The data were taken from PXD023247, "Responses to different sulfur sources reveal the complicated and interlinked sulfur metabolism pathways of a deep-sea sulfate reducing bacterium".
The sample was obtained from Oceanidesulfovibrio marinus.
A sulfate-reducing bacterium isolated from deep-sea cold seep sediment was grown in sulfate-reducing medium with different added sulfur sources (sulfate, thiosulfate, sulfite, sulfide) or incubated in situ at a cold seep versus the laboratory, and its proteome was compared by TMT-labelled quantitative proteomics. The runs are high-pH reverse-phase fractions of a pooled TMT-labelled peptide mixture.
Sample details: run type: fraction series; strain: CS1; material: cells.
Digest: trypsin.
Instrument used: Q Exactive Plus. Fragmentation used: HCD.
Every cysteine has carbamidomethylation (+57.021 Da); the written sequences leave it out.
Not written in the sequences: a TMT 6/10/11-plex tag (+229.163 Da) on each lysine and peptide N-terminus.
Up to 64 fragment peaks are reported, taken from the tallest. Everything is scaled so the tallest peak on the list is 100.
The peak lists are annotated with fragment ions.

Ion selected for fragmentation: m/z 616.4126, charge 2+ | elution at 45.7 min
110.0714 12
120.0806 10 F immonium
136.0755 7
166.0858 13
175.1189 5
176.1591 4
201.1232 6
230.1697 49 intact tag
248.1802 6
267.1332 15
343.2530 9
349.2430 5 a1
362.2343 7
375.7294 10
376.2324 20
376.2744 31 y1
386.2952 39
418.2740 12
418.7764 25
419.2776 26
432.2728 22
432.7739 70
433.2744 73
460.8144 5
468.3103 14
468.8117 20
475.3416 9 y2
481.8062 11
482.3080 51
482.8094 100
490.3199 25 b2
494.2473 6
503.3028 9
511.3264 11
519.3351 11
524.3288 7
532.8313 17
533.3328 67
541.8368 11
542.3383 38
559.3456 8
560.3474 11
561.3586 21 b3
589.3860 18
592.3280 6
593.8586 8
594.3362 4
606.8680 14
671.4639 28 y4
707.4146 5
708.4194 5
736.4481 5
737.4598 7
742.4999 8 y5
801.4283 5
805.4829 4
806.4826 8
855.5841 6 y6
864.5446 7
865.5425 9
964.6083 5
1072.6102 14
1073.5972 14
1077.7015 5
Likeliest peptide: FLAPVVK - 0.75
Observed mass: 1230.811 Da